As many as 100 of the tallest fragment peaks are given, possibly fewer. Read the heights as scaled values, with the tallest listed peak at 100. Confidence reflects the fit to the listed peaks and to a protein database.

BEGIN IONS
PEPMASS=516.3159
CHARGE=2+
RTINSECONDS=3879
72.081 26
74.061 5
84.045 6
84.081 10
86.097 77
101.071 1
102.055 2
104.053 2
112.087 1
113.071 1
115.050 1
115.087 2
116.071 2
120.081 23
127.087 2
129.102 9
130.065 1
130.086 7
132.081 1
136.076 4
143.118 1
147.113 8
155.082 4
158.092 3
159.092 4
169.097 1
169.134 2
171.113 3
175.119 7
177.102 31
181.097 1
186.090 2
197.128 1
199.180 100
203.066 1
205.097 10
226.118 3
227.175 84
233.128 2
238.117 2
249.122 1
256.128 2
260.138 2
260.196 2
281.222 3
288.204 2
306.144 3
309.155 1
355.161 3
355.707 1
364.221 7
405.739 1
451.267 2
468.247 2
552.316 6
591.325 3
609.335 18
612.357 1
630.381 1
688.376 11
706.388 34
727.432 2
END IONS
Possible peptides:
1. LLVPGTYLR (0.99)
Mods: none
Calculated mass: 1030.6175 Da
Error: -0.3 ppm
Intensity explained: 70%
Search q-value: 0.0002
Organism: Priestia megaterium
Fragment ions:
m/z 175.119: y1
m/z 288.204: y2
m/z 451.267: y3
m/z 552.316: y4
m/z 609.335: y5
m/z 706.388: y6
m/z 227.175: b2
m/z 158.092: y1-NH3
m/z 591.325: y5-H2O
m/z 688.376: y6-H2O
m/z 199.180: a2
m/z 127.087: int. PG-CO
m/z 155.082: int. PG
m/z 169.134: int. VP-CO
m/z 197.128: int. VP
m/z 238.117: int. PGT-H2O
m/z 256.128: int. PGT
m/z 72.081: immonium V
m/z 74.061: immonium T
m/z 86.097: immonium L/I
m/z 112.087: immonium R-NH3
m/z 136.076: immonium Y

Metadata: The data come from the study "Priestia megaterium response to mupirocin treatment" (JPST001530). Biological source: Priestia megaterium NBRC 15308 = ATCC 14581. Recorded for this sample: strain: NBRC 15308 (ATCC 14581). Digested with trypsin. Mass spectrometer: Q Exactive.